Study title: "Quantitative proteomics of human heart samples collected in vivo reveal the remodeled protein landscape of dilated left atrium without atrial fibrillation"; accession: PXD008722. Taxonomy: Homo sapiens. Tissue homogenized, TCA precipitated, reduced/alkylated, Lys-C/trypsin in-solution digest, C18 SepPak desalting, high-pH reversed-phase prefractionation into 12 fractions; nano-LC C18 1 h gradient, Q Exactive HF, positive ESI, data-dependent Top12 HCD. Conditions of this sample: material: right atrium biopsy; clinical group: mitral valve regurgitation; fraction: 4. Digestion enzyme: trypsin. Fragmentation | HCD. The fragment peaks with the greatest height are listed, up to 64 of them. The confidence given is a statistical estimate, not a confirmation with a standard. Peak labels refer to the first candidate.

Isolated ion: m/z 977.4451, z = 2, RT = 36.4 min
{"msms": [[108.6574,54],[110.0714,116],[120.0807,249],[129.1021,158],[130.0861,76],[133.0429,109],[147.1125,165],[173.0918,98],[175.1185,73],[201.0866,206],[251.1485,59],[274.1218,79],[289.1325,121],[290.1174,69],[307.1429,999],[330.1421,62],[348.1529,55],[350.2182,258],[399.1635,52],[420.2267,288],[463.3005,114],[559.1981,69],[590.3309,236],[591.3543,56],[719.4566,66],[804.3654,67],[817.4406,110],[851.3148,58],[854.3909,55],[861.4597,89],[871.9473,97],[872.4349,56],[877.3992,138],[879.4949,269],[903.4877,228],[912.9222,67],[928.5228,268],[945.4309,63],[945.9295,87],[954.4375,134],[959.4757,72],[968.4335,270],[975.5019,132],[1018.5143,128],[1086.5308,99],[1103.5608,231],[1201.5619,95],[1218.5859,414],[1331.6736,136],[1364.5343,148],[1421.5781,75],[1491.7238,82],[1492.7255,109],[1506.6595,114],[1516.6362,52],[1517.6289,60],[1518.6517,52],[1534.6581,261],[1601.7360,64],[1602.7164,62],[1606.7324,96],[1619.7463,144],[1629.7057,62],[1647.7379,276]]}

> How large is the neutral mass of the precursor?
1952.876 Da [(m/z − 1.00728) × 2].

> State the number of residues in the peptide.
It has 16 residues.

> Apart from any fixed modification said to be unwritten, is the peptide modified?
Yes, it bears formylation on S4, carbamidomethylation on C5 and carbamidomethylation on C15.

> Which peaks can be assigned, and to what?
120.0807 -> imm. F | 129.1021 -> y1-H2O | 130.0861 -> y1-NH3 | 133.0429 -> imm. C(cam) | 147.1125 -> y1 | 173.0918 -> a2 | 201.0866 -> b2 | 274.1218 -> internal-C[+57.0215]I | 289.1325 -> y2-H2O | 290.1174 -> y2-NH3 | 307.1429 -> y2 | 330.1421 -> b3-H2O | 348.1529 -> b3 | 420.2267 -> y3 | 590.3309 -> y5 | 851.3148 -> b7 | 861.4597 -> y7 | 877.3992 -> y14^2 | 912.9222 -> y15^2 | 968.4335 -> p-H2O^2 | 975.5019 -> y8 | 1086.5308 -> y9-NH3 | 1103.5608 -> y9 | 1201.5619 -> y10-NH3 | 1218.5859 -> y10 | 1331.6736 -> y11 | 1421.5781 -> b12 | 1506.6595 -> a13 | 1516.6362 -> b13-H2O | 1517.6289 -> b13-NH3 | 1534.6581 -> b13 | 1606.7324 -> y13 | 1619.7463 -> a14 | 1647.7379 -> b14

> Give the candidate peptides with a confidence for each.
1. EAFS[+27.9949]C[+57.0215]IDQNRDGIIC[+57.0215]K - probable

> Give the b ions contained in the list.
b2, b3, b7, b12, b13 and b14.

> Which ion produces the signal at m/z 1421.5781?
m/z 1421.5781 is assigned as b12, that is, the first 12 residues (EAFSCIDQNRDG), charge 1+.

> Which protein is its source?
Myosin regulatory light chain 2, atrial isoform (MYL7, Q01449), residues 39 to 54.

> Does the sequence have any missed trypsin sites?
1, located after R10.